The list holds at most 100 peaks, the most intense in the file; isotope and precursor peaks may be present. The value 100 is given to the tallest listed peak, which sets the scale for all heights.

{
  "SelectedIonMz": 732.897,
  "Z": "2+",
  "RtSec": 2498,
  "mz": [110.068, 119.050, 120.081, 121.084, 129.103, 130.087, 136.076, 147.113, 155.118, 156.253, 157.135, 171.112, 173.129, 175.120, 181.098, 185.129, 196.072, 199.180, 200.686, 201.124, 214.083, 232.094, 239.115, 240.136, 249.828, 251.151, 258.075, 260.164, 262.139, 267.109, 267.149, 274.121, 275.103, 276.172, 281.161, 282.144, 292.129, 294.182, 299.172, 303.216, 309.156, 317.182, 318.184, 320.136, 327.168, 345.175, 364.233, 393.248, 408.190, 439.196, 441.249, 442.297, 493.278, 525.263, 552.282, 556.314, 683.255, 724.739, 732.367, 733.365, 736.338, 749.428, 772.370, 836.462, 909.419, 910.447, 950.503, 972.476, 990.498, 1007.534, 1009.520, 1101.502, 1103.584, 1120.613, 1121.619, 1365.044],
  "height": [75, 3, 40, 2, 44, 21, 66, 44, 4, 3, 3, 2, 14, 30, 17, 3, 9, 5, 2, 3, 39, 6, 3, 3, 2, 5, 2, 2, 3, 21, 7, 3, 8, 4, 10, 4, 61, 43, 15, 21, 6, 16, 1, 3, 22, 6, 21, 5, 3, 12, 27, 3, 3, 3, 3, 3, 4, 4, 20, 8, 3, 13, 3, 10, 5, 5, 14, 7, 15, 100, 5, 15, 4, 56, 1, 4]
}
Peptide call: GSSIIGNSGFLEKR (0.99)
PTMs: none
Molecular formula: C63H105N19O21
Monoisotopic mass: 1463.7732 Da
Intensity explained: 42%
Backbone bonds with an ion: 8 of 13
Precursor neutral mass: 1463.779 Da
Peak assignments: 120.08 imm. F, 121.08 imm. F isotope, 175.12 y1, 214.08 b3-H2O, 232.09 b3, 274.12 SGF-H2O internal, 292.13 SGF internal, 303.22 y2, 317.18 a4, 318.18 GFL internal, 327.17 b4-H2O, 345.18 b4, 749.43 y6, 836.46 y7, 950.50 y8, 990.50 y9-NH3, 1007.53 y9, 1103.58 y10-NH3, 1120.61 y10, 1121.62 y10 isotope
Looks chimeric with: ILHEAETDYVFK, 2+, precursor 732.87. Ions: 147.11 y1, 294.18 y2, 364.23 b3, 393.25 y3, 493.28 b4, 556.31 y4

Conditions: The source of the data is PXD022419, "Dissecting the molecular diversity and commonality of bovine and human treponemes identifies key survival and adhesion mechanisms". The proteins were cleaved with trypsin. Instrument = Q Exactive.